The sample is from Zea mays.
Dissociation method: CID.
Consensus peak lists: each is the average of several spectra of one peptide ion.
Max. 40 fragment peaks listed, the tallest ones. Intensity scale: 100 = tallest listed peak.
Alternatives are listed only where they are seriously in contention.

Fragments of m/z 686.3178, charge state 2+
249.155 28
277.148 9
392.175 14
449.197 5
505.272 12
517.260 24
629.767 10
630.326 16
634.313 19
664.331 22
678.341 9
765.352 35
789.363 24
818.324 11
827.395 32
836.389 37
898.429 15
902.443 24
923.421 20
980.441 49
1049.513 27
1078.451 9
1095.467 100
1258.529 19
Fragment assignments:
505.27  y(4)
634.31  y(5) +E
765.35  y(6) +M
836.39  y(7) +A
923.42  y(8) +S
980.44  y(9) +G
1095.47  y(10) +D
1258.53  y(11) +Y
629.77  y(11)++
277.15  b(2) +LY
392.18  b(3) +D
449.20  b(4) +G
1078.45  y(10)-NH3
249.16  a(2)
Candidates, best first: {"LYDGSAMENLMK": 0.99}
Modified residues: none
Theoretical neutral mass: 1370.6210 Da
Backbone bonds with an ion: 8 of 11